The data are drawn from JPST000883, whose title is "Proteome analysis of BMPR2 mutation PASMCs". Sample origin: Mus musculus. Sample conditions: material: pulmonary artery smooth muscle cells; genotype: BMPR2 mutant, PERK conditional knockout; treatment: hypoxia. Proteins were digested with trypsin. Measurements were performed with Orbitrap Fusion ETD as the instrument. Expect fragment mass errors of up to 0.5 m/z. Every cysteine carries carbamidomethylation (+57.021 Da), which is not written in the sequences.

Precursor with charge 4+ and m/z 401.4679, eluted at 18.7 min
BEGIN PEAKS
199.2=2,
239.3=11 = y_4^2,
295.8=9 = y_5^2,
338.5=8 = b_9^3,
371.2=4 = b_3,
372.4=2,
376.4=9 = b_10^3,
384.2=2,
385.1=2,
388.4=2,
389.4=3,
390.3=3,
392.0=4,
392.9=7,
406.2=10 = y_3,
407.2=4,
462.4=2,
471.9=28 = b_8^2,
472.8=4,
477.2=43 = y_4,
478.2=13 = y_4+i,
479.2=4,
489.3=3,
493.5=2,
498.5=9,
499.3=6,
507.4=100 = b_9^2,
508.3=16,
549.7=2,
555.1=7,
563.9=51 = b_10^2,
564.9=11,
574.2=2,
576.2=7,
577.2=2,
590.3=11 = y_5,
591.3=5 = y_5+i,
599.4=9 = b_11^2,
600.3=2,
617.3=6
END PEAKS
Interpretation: KLEKAENEALAMQK
How sure: 0.99
Mods: none | Chemical formula: C68H119N19O23S | Calculated mass: 1601.8447 Da | Intensity explained: 72% | Backbone bonds with an ion: 5 of 13 | Organism: Mus musculus | Observed mass: 1601.842 Da